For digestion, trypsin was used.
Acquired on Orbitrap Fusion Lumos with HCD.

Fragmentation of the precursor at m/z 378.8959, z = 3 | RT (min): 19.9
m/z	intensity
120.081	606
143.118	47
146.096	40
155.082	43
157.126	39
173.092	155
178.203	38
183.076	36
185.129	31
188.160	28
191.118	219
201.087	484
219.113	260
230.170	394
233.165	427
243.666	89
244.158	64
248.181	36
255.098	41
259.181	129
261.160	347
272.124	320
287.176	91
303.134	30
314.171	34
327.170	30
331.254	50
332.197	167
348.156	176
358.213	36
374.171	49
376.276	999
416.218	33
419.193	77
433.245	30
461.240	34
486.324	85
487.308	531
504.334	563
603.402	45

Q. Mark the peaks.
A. 376.28 is y1 +K(+229.16), 504.33 is y2 +Q, 603.40 is y3 +V, 261.16 is b2 +LF, 332.20 is b3 +A, 461.24 is b4 +E, 486.32 is y2-H2O, 487.31 is y2-NH3, 244.16 is y2-NH3 2+, 233.17 is a2, 433.25 is a4, 173.09 is internal-AE-CO, 183.08 is internal-AE-H2O, 191.12 is internal-FA-CO, 201.09 is internal-AE, 219.11 is internal-FA, 272.12 is internal-AEA, 348.16 is internal-FAE, 419.19 is internal-FAEA, 120.08 is imm. F, 230.17 is cleaved tag

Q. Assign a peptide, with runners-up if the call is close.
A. LFAEAVQK(+229.16), probability 0.99

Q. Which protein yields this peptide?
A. Carbamoyl-phosphate synthase [ammonia], mitochondrial (Cps1, Q8C196), residues 1472 to 1479.

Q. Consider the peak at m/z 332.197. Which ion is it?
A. For m/z 332.197, the assignment is b3: the first 3 residues (LFA), charge 1+.

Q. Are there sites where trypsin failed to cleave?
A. No.

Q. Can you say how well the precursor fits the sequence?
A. Theoretical m/z = 378.8955, thus error = +1.0 ppm.